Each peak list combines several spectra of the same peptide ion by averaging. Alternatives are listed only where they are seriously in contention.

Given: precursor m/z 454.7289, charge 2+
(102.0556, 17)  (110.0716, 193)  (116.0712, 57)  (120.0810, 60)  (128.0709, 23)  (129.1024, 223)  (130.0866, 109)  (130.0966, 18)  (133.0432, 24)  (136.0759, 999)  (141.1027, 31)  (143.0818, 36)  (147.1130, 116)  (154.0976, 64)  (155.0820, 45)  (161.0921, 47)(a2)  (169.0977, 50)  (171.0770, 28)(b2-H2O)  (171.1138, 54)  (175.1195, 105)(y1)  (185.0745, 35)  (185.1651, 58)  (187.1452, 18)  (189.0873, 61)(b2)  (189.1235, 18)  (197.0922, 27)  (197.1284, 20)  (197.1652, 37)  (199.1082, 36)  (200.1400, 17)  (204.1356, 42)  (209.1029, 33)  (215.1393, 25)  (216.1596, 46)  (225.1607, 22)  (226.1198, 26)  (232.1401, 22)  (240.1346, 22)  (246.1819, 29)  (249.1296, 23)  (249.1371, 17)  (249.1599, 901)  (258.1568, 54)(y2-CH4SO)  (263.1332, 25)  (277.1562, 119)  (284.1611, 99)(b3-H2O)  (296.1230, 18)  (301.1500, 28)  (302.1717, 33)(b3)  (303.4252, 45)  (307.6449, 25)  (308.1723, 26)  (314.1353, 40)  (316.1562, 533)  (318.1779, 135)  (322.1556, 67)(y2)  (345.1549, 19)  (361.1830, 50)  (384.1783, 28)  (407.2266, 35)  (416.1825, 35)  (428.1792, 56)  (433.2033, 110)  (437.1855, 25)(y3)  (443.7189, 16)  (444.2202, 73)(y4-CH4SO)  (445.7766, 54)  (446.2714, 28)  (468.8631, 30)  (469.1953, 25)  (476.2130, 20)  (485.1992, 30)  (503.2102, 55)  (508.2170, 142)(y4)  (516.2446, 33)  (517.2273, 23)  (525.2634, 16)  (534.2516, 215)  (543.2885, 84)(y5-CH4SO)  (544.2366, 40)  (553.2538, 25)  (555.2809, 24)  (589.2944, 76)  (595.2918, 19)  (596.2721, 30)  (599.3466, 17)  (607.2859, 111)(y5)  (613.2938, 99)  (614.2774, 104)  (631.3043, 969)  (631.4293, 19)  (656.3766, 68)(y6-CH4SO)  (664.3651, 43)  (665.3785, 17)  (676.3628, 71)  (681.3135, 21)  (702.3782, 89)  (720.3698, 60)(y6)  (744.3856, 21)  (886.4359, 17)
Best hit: STLVADM[Oxidation]R [fairly high, 90%]
Calculated monoisotopic mass: 907.4433 Da; Share of listed intensity explained: 13%; Order not shown by the fragments: S1-T2

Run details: Material from Escherichia coli was analysed. The experiment used HCD for fragmentation.